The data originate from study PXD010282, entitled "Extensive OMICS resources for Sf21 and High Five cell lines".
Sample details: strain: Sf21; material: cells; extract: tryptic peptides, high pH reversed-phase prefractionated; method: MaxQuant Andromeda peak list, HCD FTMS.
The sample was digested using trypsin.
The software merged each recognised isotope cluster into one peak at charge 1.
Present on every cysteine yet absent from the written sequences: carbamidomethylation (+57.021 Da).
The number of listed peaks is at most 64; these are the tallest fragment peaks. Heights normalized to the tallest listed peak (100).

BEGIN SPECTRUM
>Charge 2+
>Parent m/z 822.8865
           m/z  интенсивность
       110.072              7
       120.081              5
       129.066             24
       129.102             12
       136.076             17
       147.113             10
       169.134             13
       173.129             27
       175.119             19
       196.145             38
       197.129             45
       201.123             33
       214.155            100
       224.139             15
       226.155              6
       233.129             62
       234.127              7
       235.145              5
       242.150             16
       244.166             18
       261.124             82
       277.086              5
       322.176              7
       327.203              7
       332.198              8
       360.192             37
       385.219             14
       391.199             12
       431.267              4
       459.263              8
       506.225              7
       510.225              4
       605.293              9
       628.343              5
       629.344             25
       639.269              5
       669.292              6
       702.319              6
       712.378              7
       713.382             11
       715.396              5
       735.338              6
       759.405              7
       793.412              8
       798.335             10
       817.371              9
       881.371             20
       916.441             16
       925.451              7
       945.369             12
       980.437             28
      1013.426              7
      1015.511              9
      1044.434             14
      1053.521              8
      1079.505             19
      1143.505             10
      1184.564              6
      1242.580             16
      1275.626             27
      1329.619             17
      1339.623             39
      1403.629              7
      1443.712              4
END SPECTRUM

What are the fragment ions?
147.11 → y1 +K
244.17 → y2 +P
391.20 → y3 +M(ox)
506.23 → y4 +D
669.29 → y5 +Y
798.34 → y6 +E
945.37 → y7 +M(ox)
1044.43 → y8 +V
1143.51 → y9 +V
1403.63 → y11 +PY
702.32 → y11(2+)
242.15 → b2 +QI
129.10 → y1-18
226.16 → y2-18
327.20 → y3-64
605.29 → y5-64
881.37 → y7-64
980.44 → y8-64
1079.51 → y9-64
1339.62 → y11-64
224.14 → b2-18
322.18 → b3-17
214.16 → a2
360.19 → int(PYV)
459.26 → int(PYVV)
735.34 → int(PYVVM(ox)E)
136.08 → imm Y

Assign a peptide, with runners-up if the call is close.
QIPYVVM(ox)EYDM(ox)PK
Confidence: near certain

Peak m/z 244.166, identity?
The peak at m/z 244.166 is y2: the last 2 residues (PK), charge 1+.

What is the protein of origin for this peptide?
NADH dehydrogenase [ubiquinone] 1 alpha subcomplex subunit 6 (LOC118268969, A0A2H1VYZ0, Spodoptera frugiperda), residues 39 to 51.

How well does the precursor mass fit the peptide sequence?
The error is +0.6 ppm, given a calculated m/z of 822.8860.